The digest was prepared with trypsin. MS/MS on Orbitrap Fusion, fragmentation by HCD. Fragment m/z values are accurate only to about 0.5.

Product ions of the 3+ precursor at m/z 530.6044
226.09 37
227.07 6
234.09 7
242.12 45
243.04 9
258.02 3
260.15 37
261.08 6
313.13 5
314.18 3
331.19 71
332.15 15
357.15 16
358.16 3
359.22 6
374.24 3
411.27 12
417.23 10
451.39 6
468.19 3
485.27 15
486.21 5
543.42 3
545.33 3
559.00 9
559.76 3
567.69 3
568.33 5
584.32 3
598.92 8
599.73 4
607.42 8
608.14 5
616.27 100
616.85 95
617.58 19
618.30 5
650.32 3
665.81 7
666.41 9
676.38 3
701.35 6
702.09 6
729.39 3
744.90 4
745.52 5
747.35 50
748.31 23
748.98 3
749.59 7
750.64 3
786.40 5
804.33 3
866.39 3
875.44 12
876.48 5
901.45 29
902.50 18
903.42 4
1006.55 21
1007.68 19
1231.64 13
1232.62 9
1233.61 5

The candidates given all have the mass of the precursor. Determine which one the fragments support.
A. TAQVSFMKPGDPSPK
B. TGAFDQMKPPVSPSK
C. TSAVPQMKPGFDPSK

C, namely TSAVPQMKPGFDPSK. In terms of matched b and y ions, the counts are 3 for A, 5 for B and 16 for C.

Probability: 99%
Matched peaks:
234.09 → y2
331.19 → y3
650.32 → y6
747.35 → y7
374.24 → y7^2
875.44 → y8
1006.55 → y9
567.69 → y10^2
1231.64 → y11
616.27 → y11^2
411.27 → y11^3
665.81 → y12^2
701.35 → y13^2
744.90 → y14^2
260.15 → b3
359.22 → b4
584.32 → b6
313.13 → y3-H2O
729.39 → y7-H2O
559.00 → y10-H2O^2
607.42 → y11-H2O^2
242.12 → b3-H2O
748.31 → y7 isotope
876.48 → y8 isotope
1232.62 → y11 isotope